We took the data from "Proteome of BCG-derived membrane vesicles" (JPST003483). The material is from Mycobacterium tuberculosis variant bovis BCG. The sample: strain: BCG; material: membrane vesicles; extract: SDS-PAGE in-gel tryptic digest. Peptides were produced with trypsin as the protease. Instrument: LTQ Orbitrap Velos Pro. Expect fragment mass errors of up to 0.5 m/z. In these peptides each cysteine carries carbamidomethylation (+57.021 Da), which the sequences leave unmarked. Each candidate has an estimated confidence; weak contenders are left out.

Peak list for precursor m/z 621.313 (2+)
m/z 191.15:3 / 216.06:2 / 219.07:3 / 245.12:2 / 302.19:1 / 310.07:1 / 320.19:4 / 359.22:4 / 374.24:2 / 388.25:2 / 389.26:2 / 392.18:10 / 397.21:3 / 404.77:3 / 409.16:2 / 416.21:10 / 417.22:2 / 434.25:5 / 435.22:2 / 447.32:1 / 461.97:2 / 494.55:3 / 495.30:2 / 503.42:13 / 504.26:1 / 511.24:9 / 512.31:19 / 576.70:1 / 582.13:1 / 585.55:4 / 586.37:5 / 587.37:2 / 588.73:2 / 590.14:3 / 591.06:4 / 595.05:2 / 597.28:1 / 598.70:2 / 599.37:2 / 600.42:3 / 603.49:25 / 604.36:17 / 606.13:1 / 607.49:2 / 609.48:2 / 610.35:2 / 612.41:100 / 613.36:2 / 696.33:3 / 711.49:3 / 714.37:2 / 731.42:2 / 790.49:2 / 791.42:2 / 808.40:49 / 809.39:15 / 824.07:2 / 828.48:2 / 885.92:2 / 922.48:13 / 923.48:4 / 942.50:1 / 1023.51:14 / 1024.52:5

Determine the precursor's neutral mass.
That works out to 1240.611 Da: (m/z − 1.00728) × 2.

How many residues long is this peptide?
11 residues.

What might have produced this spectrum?
- AFTNPTVNSYK (confidence 0.99)

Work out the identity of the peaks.
- a2, 191.15
- b2, 219.07
- b3, 320.19
- y3, 397.21
- y7^2, 404.77
- b4-H2O, 416.21
- b4, 434.25
- y9-H2O^2, 503.42
- y4, 511.24
- y9^2, 512.31
- y5, 610.35
- precursor-H2O^2, 612.41
- y6, 711.49
- b7-NH3, 714.37
- y7-H2O, 790.49
- y7, 808.40
- y7 iso1, 809.39
- y8, 922.48
- y8 iso1, 923.48
- y9, 1023.51
- y9 iso1, 1024.52

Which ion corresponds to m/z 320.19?
Peak at m/z 320.19, assigned b3: the first 3 residues (AFT), charge 1+.

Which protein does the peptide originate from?
Glutamine synthetase (glnA1, P9WN39), residues 318 to 328.